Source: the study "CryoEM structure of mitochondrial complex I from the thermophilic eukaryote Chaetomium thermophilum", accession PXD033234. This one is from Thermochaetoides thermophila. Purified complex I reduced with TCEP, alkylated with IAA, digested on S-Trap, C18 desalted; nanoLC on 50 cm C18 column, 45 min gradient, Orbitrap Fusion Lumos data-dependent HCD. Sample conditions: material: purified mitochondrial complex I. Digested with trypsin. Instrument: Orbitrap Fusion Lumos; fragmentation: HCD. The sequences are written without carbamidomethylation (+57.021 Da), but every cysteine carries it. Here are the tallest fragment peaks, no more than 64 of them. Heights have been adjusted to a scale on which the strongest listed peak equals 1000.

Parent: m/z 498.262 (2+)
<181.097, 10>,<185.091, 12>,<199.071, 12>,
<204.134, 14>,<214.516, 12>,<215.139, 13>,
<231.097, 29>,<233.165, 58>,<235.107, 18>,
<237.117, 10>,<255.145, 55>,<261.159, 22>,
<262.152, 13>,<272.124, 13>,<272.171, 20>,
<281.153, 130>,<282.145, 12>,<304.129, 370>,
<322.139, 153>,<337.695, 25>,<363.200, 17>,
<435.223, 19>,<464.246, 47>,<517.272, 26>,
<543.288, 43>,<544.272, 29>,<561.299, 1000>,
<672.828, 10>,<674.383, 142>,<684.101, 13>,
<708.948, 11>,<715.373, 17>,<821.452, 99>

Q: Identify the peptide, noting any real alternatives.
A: SSFLPTTSR (prob. 99%)

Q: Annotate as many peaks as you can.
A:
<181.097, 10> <n/a>,<185.091, 12> <n/a>,<199.071, 12> <n/a>,
<204.134, 14> <n/a>,<214.516, 12> <n/a>,<215.139, 13> <n/a>,
<231.097, 29> <n/a>,<233.165, 58> <internal-FL-28>,<235.107, 18> <internal-SF>,
<237.117, 10> <n/a>,<255.145, 55> <n/a>,<261.159, 22> <internal-FL>,
<262.152, 13> <y2>,<272.124, 13> <n/a>,<272.171, 20> <n/a>,
<281.153, 130> <y5^2>,<282.145, 12> <n/a>,<304.129, 370> <b3-18>,
<322.139, 153> <b3>,<337.695, 25> <y6^2>,<363.200, 17> <y3>,
<435.223, 19> <b4>,<464.246, 47> <y4>,<517.272, 26> <n/a>,
<543.288, 43> <y5-18>,<544.272, 29> <y5-17>,<561.299, 1000> <y5>,
<672.828, 10> <n/a>,<674.383, 142> <y6>,<684.101, 13> <n/a>,
<708.948, 11> <n/a>,<715.373, 17> <n/a>,<821.452, 99> <y7>

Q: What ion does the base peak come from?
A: The peak at m/z 561.299 comes from y5, that is, the last 5 residues (PTTSR), charge 1+.

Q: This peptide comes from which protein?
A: chitin synthase (CTHT_0059710, G0SEU2, Chaetomium thermophilum), residues 572 to 580.

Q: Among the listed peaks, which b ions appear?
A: b3 and b4.

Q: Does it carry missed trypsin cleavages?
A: No.